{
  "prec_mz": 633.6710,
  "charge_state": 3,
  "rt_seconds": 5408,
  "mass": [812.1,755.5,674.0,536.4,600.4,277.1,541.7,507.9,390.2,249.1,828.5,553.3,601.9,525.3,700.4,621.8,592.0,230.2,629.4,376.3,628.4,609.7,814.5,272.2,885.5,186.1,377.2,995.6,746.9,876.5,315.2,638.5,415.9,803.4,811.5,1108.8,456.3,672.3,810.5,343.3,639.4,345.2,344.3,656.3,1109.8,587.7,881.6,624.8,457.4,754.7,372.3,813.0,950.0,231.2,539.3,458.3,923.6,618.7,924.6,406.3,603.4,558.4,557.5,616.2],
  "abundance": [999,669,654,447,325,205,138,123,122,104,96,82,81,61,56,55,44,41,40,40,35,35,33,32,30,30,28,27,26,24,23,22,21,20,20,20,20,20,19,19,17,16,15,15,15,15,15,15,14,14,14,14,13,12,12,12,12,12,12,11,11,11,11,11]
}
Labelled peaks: 249.1 -> a2; 272.2 -> y2; 277.1 -> b2; 315.2 -> y3²⁺; 390.2 -> b3; 415.9 -> y5²⁺; 507.9 -> y7²⁺; 525.3 -> a4; 536.4 -> y8²⁺; 541.7 -> y12³⁺; 553.3 -> b4; 600.4 -> y9²⁺; 629.4 -> y3; 674.0 -> y10²⁺; 700.4 -> b5; 755.5 -> y11²⁺; 811.5 -> b6-NH3; 812.1 -> y12²⁺; 814.5 -> b12²⁺; 828.5 -> b6; 876.5 -> y13²⁺; 885.5 -> b7
Candidate: FELYFQGPSSNK(+229.16)PR (99%)
Mass error: +1.2 ppm; Explained intensity: 83%; Bond coverage: 10 of 13; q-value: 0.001; Protein's organism: Homo sapiens

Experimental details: The sample derives from Homo sapiens. Sample conditions: run type: fraction series; strain: Jurkat; material: cells; health: T-cell acute lymphoblastic leukemia cell line; time: 4 hours; tmt channels: vehicle (DMSO) x3, ALV1 1 µM, ALV2 1 µM; fraction: 21. Protease for the digest: trypsin. Which instrument and fragmentation? Orbitrap Fusion Lumos and CID. Fragment m/z values are accurate only to about 0.5.